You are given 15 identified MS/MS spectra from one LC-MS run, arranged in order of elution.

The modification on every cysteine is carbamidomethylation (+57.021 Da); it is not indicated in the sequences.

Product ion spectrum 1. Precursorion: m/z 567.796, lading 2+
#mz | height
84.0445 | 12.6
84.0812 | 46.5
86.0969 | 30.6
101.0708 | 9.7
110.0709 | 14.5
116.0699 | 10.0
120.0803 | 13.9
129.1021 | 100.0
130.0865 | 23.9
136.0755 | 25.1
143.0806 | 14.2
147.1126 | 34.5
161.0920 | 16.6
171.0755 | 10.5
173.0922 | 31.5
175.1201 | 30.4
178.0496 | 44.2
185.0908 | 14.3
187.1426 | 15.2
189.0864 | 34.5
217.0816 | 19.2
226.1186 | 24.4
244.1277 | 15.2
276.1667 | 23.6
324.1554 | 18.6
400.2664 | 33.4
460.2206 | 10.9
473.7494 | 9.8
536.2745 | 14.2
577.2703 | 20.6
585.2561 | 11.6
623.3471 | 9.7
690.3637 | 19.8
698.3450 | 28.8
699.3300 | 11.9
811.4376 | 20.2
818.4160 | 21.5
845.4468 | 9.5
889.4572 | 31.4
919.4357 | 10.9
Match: DKAQLMAAER via the M+2 peak (firm)
Bond coverage: 5 of 9 | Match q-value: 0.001 | Measured neutral mass: 1133.577 Da (M+2 peak)
Peak annotations: {"175.1201": "y1", "577.2703": "y5", "690.3637": "y6", "818.4160": "y7", "889.4572": "y8", "244.1277": "b2", "226.1186": "b2-H2O", "84.0445": "E-H2O immonium", "84.0812": "K-NH3 immonium", "86.0969": "L/I immonium", "101.0708": "Q immonium"}

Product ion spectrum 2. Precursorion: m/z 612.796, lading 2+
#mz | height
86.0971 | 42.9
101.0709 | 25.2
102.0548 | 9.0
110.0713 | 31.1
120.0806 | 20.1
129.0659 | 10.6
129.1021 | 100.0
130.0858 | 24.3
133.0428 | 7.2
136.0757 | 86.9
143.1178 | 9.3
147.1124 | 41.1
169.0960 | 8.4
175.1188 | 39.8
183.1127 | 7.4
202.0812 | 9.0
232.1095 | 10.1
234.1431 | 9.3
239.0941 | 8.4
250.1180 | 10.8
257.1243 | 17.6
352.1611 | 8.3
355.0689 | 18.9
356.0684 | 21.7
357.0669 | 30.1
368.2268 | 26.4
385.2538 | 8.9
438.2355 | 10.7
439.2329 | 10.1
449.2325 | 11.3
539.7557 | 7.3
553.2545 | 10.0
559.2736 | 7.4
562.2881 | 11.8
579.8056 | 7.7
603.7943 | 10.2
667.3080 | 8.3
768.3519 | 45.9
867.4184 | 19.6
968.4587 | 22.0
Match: AGQTVTNN[Deamidated]GFSK (good)
Bond coverage: 9 of 11 | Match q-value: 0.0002 | Taxon: Nasonia vitripennis | Measured neutral mass: 1223.577 Da
Peak annotations: {"147.1124": "y1", "234.1431": "y2", "438.2355": "y4", "553.2545": "y5", "667.3080": "y6", "768.3519": "y7", "867.4184": "y8", "968.4587": "y9", "129.0659": "b2", "257.1243": "b3", "129.1021": "y1-H2O", "130.0858": "y1-NH3", "539.7557": "y10-H2O++", "439.2329": "b5-H2O", "101.0709": "a2", "603.7943": "parent-H2O++", "120.0806": "F immonium"}

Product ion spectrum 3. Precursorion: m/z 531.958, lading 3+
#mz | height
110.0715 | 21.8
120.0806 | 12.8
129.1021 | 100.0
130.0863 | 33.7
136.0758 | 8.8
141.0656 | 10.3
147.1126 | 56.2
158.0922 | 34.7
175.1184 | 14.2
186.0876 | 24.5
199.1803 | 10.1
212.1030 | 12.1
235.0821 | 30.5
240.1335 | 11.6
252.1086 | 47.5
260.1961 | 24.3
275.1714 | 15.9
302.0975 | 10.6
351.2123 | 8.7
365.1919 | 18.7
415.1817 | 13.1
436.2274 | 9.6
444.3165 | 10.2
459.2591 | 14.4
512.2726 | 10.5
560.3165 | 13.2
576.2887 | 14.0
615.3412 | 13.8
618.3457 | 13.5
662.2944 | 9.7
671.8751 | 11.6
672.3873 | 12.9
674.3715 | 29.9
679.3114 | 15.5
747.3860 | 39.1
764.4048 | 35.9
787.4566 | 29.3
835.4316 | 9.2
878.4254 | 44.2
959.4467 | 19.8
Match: NHIANEKIDDAIIK (firm)
Bond coverage: 9 of 13 | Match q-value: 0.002 | Taxon: Nasonia vitripennis | Measured neutral mass: 1592.852 Da
Peak annotations: {"147.1126": "y1", "260.1961": "y2", "444.3165": "y4", "674.3715": "y6", "787.4566": "y7", "615.3412": "y11++", "671.8751": "y12++", "252.1086": "b2", "365.1919": "b3", "436.2274": "b4", "679.3114": "b6", "129.1021": "y1-H2O", "130.0863": "y1-NH3", "235.0821": "b2-NH3", "662.2944": "b6-NH3", "158.0922": "AN-CO internal", "186.0876": "AN internal", "302.0975": "DDA internal", "415.1817": "IDDA internal", "110.0715": "H immonium"}

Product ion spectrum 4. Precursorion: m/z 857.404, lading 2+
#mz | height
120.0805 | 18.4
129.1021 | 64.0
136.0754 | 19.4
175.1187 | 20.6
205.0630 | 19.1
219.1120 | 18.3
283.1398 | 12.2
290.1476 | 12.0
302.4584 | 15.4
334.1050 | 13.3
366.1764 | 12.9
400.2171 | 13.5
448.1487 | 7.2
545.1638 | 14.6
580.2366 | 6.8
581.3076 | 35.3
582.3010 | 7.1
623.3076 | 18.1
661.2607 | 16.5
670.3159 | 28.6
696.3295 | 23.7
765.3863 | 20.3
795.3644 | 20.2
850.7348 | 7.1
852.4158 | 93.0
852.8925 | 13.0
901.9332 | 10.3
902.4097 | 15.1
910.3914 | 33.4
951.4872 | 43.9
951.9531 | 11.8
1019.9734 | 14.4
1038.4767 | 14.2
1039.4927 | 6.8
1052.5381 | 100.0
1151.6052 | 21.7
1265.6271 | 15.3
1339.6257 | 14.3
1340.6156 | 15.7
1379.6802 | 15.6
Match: M[Oxidation]GENNVTVGVDGSVYR via the M+1 peak (firm)
Bond coverage: 10 of 15 | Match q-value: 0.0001 | Measured neutral mass: 1712.793 Da (M+1 peak)
Peak annotations: {"175.1187": "y1", "581.3076": "y5", "696.3295": "y6", "852.4158": "y8", "951.4872": "y9", "1052.5381": "y10", "1151.6052": "y11", "1265.6271": "y12", "1379.6802": "y13", "205.0630": "b2", "334.1050": "b3", "448.1487": "b4", "661.2607": "b6", "545.1638": "b5-NH3", "136.0754": "Y immonium"}

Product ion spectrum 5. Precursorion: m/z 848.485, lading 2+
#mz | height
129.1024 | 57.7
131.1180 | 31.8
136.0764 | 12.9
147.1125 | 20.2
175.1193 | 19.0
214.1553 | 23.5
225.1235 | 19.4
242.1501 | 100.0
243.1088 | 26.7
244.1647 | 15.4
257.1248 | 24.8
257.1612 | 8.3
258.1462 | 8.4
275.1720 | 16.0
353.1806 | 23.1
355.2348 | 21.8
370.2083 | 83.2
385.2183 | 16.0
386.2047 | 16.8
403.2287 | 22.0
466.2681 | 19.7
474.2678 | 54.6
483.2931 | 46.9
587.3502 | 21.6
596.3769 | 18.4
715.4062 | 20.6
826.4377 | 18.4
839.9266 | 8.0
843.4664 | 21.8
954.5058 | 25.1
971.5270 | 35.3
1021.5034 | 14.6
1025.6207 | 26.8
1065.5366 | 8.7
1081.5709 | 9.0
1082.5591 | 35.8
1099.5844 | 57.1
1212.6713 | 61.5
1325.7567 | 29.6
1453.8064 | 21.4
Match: LQQLLQQQQLAQQK via the M+1 peak (firm)
Bond coverage: 12 of 13 | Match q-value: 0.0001 | Measured neutral mass: 1694.955 Da (M+1 peak)
Peak annotations: {"147.1125": "y1", "275.1720": "y2", "403.2287": "y3", "474.2678": "y4", "587.3502": "y5", "715.4062": "y6", "843.4664": "y7", "971.5270": "y8", "1099.5844": "y9", "1212.6713": "y10", "1325.7567": "y11", "1453.8064": "y12", "242.1501": "b2", "370.2083": "b3", "483.2931": "b4", "596.3769": "b5", "129.1024": "y1-H2O", "257.1612": "y2-H2O", "258.1462": "y2-NH3", "385.2183": "y3-H2O", "386.2047": "y3-NH3", "826.4377": "y7-NH3", "954.5058": "y8-NH3", "1082.5591": "y9-NH3", "225.1235": "b2-NH3", "353.1806": "b3-NH3", "466.2681": "b4-NH3", "214.1553": "a2", "257.1248": "QQ internal", "355.2348": "QLL internal"}

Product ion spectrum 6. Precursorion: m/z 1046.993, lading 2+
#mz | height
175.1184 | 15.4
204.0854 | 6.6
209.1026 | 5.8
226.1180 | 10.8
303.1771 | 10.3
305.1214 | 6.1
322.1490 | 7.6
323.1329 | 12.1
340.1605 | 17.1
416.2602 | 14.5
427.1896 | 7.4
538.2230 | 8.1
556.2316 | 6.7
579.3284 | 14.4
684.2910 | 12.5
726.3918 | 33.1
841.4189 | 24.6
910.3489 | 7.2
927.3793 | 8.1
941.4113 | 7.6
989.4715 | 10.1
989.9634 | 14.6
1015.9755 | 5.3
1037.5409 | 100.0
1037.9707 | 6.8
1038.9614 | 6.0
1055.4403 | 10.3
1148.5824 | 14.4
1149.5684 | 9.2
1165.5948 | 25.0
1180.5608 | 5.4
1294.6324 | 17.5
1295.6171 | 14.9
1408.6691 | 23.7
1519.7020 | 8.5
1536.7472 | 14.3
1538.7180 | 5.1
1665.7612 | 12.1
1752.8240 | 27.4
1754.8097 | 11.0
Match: NPQSEQNEQPVDFYLQR via the M+1 peak (firm)
Bond coverage: 14 of 16 | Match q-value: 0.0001 | Taxon: Nasonia vitripennis | Measured neutral mass: 2091.971 Da (M+1 peak)
Peak annotations: {"175.1184": "y1", "303.1771": "y2", "416.2602": "y3", "579.3284": "y4", "726.3918": "y5", "841.4189": "y6", "1037.5409": "y8", "1165.5948": "y9", "1294.6324": "y10", "1408.6691": "y11", "1536.7472": "y12", "1665.7612": "y13", "1752.8240": "y14", "989.4715": "y16++", "340.1605": "b3", "427.1896": "b4", "556.2316": "b5", "684.2910": "b6", "927.3793": "b8", "1055.4403": "b9", "1148.5824": "y9-NH3", "1519.7020": "y12-NH3", "322.1490": "b3-H2O", "323.1329": "b3-NH3", "538.2230": "b5-H2O", "910.3489": "b8-NH3", "1037.9707": "parent-NH3++", "226.1180": "PQ internal"}

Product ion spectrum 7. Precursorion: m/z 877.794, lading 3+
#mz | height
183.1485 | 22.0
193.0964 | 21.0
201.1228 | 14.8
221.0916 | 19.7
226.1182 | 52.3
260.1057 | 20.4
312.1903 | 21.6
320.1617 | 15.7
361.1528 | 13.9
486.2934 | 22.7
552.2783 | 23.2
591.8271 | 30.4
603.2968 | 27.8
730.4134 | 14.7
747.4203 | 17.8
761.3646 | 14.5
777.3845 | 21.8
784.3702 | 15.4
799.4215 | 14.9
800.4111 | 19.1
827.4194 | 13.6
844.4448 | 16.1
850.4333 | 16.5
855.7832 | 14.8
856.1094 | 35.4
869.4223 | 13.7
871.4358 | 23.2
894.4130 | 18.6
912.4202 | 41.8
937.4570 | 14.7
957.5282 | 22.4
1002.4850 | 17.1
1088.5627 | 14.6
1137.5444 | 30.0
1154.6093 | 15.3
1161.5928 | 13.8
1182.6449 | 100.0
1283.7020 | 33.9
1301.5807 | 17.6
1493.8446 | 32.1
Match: MQTPPQTQPQPITPQIQNDIQVK via the M+1 peak (good)
Bond coverage: 9 of 22 | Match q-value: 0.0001 | Taxon: Nasonia vitripennis | Measured neutral mass: 2630.360 Da (M+1 peak)
Peak annotations: {"844.4448": "y7", "957.5282": "y8", "1182.6449": "y10", "591.8271": "y10++", "1283.7020": "y11", "1493.8446": "y13", "747.4203": "y13++", "260.1057": "b2", "361.1528": "b3", "784.3702": "b7", "912.4202": "b8", "1137.5444": "b10", "827.4194": "y7-NH3", "894.4130": "b8-H2O", "226.1182": "PQ internal", "312.1903": "PIT internal", "552.2783": "PPQTQ internal"}

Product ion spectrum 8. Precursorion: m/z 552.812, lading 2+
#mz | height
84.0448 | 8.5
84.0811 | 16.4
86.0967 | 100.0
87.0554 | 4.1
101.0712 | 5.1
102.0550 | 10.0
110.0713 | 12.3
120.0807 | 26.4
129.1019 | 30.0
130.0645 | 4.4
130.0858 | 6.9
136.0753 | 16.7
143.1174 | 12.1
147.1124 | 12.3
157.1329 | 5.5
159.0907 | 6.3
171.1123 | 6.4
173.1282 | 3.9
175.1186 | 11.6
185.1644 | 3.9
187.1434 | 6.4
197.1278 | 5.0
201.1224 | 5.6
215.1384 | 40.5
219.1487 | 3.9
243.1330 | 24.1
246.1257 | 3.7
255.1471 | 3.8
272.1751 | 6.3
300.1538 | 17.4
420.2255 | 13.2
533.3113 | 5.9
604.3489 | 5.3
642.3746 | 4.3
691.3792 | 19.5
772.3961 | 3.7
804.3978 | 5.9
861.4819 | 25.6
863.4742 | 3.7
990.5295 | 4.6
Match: LEGLSAICLK via the M+1 peak (firm)
Bond coverage: 8 of 9 | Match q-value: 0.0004 | Taxon: Nasonia vitripennis | Measured neutral mass: 1103.609 Da (M+1 peak)
Peak annotations: {"147.1124": "y1", "420.2255": "y3", "533.3113": "y4", "604.3489": "y5", "691.3792": "y6", "861.4819": "y8", "990.5295": "y9", "243.1330": "b2", "300.1538": "b3", "129.1019": "y1-H2O", "130.0858": "y1-NH3", "215.1384": "a2", "143.1174": "GL-CO internal", "171.1123": "GL internal", "173.1282": "LS-CO internal", "201.1224": "LS internal", "84.0448": "E-H2O immonium", "84.0811": "K-NH3 immonium", "86.0967": "L/I immonium", "102.0550": "E immonium"}

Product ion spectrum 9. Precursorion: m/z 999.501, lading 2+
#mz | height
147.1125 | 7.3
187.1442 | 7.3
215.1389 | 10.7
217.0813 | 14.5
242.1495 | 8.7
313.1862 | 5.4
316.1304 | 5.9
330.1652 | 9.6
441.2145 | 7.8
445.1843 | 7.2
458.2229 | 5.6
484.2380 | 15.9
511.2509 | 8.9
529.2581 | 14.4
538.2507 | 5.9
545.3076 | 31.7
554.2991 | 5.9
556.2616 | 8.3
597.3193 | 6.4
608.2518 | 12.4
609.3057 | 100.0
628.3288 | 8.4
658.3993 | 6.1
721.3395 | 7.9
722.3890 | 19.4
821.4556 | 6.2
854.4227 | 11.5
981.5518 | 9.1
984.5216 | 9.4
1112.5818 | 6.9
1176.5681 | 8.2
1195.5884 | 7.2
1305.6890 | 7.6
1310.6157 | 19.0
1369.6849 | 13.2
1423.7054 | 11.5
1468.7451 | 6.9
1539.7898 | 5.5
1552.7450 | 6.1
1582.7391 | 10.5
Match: SEIQAVEQQYVIPAM[Oxidation]FK via the M+1 peak (firm)
Bond coverage: 12 of 16 | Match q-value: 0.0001 | Taxon: Nasonia vitripennis | Measured neutral mass: 1996.987 Da (M+1 peak)
Peak annotations: {"147.1125": "y1", "441.2145": "y3", "609.3057": "y5", "722.3890": "y6", "821.4556": "y7", "984.5216": "y8", "1112.5818": "y9", "1369.6849": "y11", "1468.7451": "y12", "1539.7898": "y13", "217.0813": "b2", "330.1652": "b3", "458.2229": "b4", "529.2581": "b5", "628.3288": "b6", "545.3076": "y5-CH4SO", "1305.6890": "y11-CH4SO", "511.2509": "b5-H2O", "242.1495": "IQ internal", "313.1862": "IQA internal", "316.1304": "PAM[Oxidation] internal"}

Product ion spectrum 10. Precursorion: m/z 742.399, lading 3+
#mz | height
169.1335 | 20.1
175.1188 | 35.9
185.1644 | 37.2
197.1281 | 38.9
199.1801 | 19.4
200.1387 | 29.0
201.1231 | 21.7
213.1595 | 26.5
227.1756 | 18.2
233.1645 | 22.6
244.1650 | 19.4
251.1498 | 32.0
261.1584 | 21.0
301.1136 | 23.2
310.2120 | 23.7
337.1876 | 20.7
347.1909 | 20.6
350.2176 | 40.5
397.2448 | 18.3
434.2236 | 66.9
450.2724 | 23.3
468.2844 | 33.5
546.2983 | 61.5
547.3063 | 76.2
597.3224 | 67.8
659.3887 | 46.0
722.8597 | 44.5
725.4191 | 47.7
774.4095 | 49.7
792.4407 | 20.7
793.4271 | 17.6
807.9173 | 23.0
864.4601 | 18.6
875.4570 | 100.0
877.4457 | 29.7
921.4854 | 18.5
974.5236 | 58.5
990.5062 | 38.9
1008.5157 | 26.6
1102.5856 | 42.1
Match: IHVPLTMESIQVTDLGTNVR via the M+2 peak (firm)
Bond coverage: 12 of 19 | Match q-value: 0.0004 | Measured neutral mass: 2224.175 Da (M+2 peak)
Peak annotations: {"175.1188": "y1", "546.2983": "y5", "659.3887": "y6", "774.4095": "y7", "875.4570": "y8", "974.5236": "y9", "1102.5856": "y10", "251.1498": "b2", "350.2176": "b3", "792.4407": "b7", "921.4854": "b8", "1008.5157": "b9", "990.5062": "b9-H2O", "169.1335": "VP-CO internal", "197.1281": "VP internal", "201.1231": "SI internal", "310.2120": "VPL internal", "547.3063": "y5 iso1"}

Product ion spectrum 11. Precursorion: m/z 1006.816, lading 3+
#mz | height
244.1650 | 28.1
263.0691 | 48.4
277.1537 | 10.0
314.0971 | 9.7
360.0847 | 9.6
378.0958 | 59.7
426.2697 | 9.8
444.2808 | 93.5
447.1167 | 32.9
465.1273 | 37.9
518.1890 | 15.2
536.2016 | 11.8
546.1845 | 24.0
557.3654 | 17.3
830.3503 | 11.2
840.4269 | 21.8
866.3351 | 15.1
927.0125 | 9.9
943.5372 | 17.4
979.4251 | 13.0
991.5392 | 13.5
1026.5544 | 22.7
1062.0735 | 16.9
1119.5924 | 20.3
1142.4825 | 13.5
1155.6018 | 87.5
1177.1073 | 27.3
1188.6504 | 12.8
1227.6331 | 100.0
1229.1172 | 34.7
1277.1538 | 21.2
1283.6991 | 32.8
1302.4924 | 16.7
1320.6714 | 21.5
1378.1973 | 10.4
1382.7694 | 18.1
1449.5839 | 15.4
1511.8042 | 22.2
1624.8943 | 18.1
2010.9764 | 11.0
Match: M[Oxidation]DDSVTDDAAENLLEVKPDAWEIPTVK via the M+1 peak (firm)
Bond coverage: 15 of 26 | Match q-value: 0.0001 | Taxon: Nasonia vitripennis | Measured neutral mass: 3017.426 Da (M+1 peak)
Peak annotations: {"444.2808": "y4", "557.3654": "y5", "1155.6018": "y10", "1283.6991": "y11", "1382.7694": "y12", "1511.8042": "y13", "1624.8943": "y14", "1026.5544": "y18++", "1062.0735": "y19++", "1119.5924": "y20++", "1177.1073": "y21++", "1227.6331": "y22++", "1277.1538": "y23++", "1320.6714": "y24++", "1378.1973": "y25++", "263.0691": "b2", "378.0958": "b3", "465.1273": "b4", "426.2697": "y4-H2O", "314.0971": "b3-CH4SO", "360.0847": "b3-H2O", "447.1167": "b4-H2O", "546.1845": "b5-H2O"}

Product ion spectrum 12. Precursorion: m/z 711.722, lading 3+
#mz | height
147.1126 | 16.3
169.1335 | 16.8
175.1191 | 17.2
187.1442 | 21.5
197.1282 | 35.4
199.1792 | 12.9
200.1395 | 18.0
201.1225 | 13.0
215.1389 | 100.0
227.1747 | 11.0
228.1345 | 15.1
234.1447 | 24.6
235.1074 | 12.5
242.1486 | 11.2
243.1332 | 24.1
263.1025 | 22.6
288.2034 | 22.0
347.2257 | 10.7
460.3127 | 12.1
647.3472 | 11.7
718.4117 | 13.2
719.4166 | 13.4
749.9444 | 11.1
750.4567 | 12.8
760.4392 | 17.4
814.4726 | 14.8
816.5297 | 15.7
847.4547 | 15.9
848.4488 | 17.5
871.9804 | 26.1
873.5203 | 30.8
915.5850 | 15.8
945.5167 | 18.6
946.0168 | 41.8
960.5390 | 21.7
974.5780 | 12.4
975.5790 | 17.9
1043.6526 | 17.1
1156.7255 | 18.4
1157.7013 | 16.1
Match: EIFDENDLLQVKLDILSK via the M+1 peak (firm)
Bond coverage: 12 of 17 | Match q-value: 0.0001 | Taxon: Nasonia vitripennis | Measured neutral mass: 2132.144 Da (M+1 peak)
Peak annotations: {"147.1126": "y1", "234.1447": "y2", "347.2257": "y3", "460.3127": "y4", "816.5297": "y7", "915.5850": "y8", "1043.6526": "y9", "1156.7255": "y10", "749.9444": "y13++", "814.4726": "y14++", "871.9804": "y15++", "945.5167": "y16++", "243.1332": "b2", "215.1389": "a2", "199.1792": "LL-CO internal", "200.1395": "QV-CO internal", "201.1225": "LS internal", "227.1747": "LL internal", "228.1345": "QV internal", "235.1074": "FD-CO internal", "242.1486": "LQ internal", "263.1025": "FD internal", "946.0168": "y16++ iso1"}

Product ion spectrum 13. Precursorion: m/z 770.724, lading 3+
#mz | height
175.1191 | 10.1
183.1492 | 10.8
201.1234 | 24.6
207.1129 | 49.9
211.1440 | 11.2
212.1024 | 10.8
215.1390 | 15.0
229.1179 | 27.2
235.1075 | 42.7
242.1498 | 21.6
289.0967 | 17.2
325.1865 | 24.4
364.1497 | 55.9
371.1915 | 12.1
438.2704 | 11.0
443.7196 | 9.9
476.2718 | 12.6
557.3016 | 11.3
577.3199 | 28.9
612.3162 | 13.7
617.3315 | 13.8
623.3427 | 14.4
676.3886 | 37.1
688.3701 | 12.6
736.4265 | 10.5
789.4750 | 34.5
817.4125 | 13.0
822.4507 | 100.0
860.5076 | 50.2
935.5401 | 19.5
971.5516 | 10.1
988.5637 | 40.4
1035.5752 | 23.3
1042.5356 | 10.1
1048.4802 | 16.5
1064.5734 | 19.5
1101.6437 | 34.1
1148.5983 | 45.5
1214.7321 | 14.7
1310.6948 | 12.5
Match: IQEFVAECAICQAIVTTVEK via the M+1 peak (firm)
Bond coverage: 13 of 19 | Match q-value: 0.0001 | Taxon: Nasonia vitripennis | Measured neutral mass: 2309.150 Da (M+1 peak)
Peak annotations: {"476.2718": "y4", "577.3199": "y5", "676.3886": "y6", "789.4750": "y7", "860.5076": "y8", "988.5637": "y9", "1148.5983": "y10", "242.1498": "b2", "371.1915": "b3", "617.3315": "b5", "688.3701": "b6", "817.4125": "b7", "1048.4802": "b9", "971.5516": "y9-NH3"}

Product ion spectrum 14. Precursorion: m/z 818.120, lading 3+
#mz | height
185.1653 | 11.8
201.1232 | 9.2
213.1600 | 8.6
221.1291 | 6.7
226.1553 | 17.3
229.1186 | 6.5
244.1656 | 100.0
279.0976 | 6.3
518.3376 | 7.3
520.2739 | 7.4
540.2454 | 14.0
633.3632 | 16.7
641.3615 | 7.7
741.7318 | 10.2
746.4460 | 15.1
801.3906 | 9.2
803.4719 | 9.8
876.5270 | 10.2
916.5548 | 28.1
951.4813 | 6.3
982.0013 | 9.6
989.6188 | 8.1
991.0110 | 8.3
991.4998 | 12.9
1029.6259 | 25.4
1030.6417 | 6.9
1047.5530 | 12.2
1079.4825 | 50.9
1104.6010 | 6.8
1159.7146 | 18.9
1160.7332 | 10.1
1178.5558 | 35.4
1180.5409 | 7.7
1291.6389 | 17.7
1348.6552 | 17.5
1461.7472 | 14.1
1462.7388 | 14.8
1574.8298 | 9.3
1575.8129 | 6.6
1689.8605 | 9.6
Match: ELREICYDVLGLLDKYLIPK via the M+2 peak (firm)
Bond coverage: 13 of 19 | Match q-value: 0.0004 | Measured neutral mass: 2451.338 Da (M+2 peak)
Peak annotations: {"244.1656": "y2", "876.5270": "y7", "989.6188": "y8", "1159.7146": "y10", "1104.6010": "y18++", "641.3615": "b5", "801.3906": "b6", "1079.4825": "b8", "540.2454": "b8++", "1178.5558": "b9", "1291.6389": "b10", "1348.6552": "b11", "1461.7472": "b12", "1574.8298": "b13", "1689.8605": "b14", "991.0110": "b16++", "1047.5530": "b17++", "226.1553": "y2-H2O", "982.0013": "b16-H2O++", "185.1653": "VL-CO internal", "201.1232": "LD-CO internal", "213.1600": "VL internal", "229.1186": "LD internal", "279.0976": "YD internal", "518.3376": "KYLI internal", "520.2739": "LDKY internal", "1462.7388": "b12 iso1"}

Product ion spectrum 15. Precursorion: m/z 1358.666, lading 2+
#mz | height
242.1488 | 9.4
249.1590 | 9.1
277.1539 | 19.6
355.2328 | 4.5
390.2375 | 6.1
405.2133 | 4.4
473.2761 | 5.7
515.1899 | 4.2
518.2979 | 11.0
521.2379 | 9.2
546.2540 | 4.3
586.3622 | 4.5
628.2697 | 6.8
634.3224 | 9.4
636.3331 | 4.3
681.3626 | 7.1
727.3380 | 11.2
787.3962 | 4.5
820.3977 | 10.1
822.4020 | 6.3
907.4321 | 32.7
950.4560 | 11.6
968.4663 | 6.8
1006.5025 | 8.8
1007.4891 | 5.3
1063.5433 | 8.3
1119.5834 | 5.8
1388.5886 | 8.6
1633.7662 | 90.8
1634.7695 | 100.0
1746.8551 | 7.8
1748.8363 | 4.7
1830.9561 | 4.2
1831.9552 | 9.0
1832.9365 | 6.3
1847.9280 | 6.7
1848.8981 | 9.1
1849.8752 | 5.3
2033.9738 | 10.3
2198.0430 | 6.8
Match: YLLQYGETIPCEQLVSWLCDVK via the M+2 peak (firm)
Bond coverage: 12 of 21 | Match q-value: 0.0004 | Taxon: Nasonia vitripennis | Measured neutral mass: 2715.317 Da (M+2 peak)
Peak annotations: {"521.2379": "y4", "634.3224": "y5", "820.3977": "y6", "907.4321": "y7", "1006.5025": "y8", "1119.5834": "y9", "1633.7662": "y13", "1746.8551": "y14", "2033.9738": "y17", "277.1539": "b2", "390.2375": "b3", "518.2979": "b4", "681.3626": "b5", "968.4663": "b8", "950.4560": "b8-H2O", "1063.5433": "b9-H2O", "249.1590": "a2", "242.1488": "LQ internal", "355.2328": "LLQ internal", "405.2133": "LQY internal", "515.1899": "PCEQ internal", "727.3380": "PCEQLV internal", "1634.7695": "y13 iso1"}

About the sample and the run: Taxonomy: Nasonia vitripennis. Peptides were generated by digestion with trypsin. Instrument for these spectra: Q Exactive HF.